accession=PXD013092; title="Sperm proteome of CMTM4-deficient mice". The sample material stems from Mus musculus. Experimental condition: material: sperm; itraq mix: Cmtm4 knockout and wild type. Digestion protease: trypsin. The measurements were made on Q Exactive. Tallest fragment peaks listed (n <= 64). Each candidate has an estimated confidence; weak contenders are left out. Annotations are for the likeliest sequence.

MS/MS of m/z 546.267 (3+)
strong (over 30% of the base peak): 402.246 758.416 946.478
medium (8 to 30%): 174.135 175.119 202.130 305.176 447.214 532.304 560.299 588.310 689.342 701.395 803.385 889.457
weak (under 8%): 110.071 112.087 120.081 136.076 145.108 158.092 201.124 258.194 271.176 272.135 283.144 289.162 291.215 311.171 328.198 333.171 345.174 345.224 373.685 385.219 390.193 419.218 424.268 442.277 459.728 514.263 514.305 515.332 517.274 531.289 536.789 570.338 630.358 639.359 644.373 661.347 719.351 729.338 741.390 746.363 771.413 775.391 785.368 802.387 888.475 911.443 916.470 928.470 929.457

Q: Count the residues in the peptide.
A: 13 amino acid residues.

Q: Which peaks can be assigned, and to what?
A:
175.12,y1
289.16,y2
402.25,y3
517.27,y4
588.31,y5
719.35,y6
258.19,b1
442.28,b3
570.34,b4
771.41,b6
158.09,y1-NH3
272.14,y2-NH3
385.22,y3-NH3
802.39,y7-CH4SO
424.27,b3-H2O
639.36,b5-H2O
112.09,immonium R-NH3
145.11,whole tag

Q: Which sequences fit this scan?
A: [+144.1021]-LPSQSNM[+15.9949]MADINR
Conf.: 99%

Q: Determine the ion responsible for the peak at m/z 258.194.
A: At m/z 258.194: b1, corresponding to the first residue (L), charge 1+.